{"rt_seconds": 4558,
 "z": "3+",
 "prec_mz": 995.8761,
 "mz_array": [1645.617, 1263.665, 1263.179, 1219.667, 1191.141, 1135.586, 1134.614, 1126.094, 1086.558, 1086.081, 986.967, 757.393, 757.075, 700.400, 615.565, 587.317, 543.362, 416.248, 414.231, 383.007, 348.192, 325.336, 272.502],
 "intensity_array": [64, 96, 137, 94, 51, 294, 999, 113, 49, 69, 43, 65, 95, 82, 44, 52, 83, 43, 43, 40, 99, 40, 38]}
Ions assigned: 543.362 y5; 1086.081 y20²⁺; 1134.614 y21²⁺; 1191.141 y22²⁺; 1219.667 y23²⁺; 1263.179 y24²⁺; 348.192 b3; 1126.094 y21-NH3²⁺; 587.317 b6-H2O; 700.400 b7-H2O
Best hit: TVFLSGLPPPQAQPDREPAQVVDLAALR
Probability correct: 90%
Other candidates: none in contention
Modified residues: none; Molecular formula: C134H217N37O40; Calculated monoisotopic mass: 2984.6084 Da; Mass error: -0.6 ppm; Bond coverage: 7 of 27; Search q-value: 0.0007; Protein: Large ribosomal subunit protein mL65 (MRPS30, P82924); Residues: 112-139; Precursor neutral mass: 2984.606 Da; Order taken from the database: T1-F3, P9-D23, L24-R28

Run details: The biological source of the sample is Bos taurus. Conditions of this sample: strain: German Holstein; material: kidney cortex and medulla; medium: total mixed ration, 15% crude protein. The peptides result from digestion with trypsin. Mass spectrometer: Q Exactive HF.